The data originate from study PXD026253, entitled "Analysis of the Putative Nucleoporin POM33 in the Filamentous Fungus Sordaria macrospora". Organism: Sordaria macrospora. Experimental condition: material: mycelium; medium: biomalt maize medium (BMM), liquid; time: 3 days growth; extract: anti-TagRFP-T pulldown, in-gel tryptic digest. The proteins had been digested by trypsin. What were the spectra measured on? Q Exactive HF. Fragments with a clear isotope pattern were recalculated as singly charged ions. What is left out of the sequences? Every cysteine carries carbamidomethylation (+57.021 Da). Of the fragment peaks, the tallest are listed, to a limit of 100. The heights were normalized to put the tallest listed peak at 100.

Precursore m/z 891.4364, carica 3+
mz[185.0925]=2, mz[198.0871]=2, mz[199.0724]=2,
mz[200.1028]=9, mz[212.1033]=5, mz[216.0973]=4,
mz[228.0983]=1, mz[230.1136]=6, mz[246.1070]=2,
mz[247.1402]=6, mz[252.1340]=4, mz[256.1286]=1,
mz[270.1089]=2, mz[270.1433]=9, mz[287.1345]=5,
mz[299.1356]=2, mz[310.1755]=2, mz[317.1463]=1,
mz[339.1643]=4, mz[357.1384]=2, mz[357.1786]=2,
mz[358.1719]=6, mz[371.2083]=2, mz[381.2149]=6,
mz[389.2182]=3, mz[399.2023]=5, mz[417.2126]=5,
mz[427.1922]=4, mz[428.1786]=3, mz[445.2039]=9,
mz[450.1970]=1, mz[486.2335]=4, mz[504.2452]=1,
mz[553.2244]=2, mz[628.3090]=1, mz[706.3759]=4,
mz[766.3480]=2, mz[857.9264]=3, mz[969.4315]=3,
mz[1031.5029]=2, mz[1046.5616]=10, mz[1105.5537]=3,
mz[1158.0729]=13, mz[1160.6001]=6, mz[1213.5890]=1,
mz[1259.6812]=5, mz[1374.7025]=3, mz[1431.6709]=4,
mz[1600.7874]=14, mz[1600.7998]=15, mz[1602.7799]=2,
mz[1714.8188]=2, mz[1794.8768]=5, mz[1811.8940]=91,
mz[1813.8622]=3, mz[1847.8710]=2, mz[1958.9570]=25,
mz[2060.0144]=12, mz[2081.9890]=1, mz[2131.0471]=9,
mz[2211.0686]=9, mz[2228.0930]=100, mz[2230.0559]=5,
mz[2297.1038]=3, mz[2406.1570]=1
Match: SAAQSPATFPNPEDVNPSRPLDAYK (confident)
Elemental formula: C117H178N32O40
Calculated mass: 2671.2878 Da
Precursor error: -0.2 ppm
Bond coverage: 16 of 24
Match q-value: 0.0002
From protein: Linoleate diol synthase (SMACR_09193, A0A8S9A3N1)
Organism: Sordaria macrospora
Neutral mass: 2671.287 Da
Annotation: 310.1755: y2, 381.2149: y3, 706.3759: y6, 1046.5616: y9, 1160.6001: y10, 1259.6812: y11, 1374.7025: y12, 1600.7998: y14, 1714.8188: y15, 857.9264: y15++, 1811.8940: y16, 1958.9570: y17, 2060.0144: y18, 2131.0471: y19, 2228.0930: y20, 1158.0729: y21++, 230.1136: b3, 358.1719: b4, 445.2039: b5, 1794.8768: y16-NH3, 2211.0686: y20-NH3, 1105.5537: y20-H2O++, 2297.1038: y21-H2O, 1213.5890: y22-NH3++, 212.1033: b3-H2O, 427.1922: b5-H2O, 428.1786: b5-NH3, 417.2126: a5, 185.0925: SP internal, 198.0871: QS-H2O internal, 200.1028: AQ internal, 216.0973: QS internal, 252.1340: PAT-H2O internal, 256.1286: SPA internal, 270.1433: PAT internal, 287.1345: AQS internal, 299.1356: NPS internal, 357.1786: SPAT internal, 553.2244: PNPED internal, 628.3090: PATFPN internal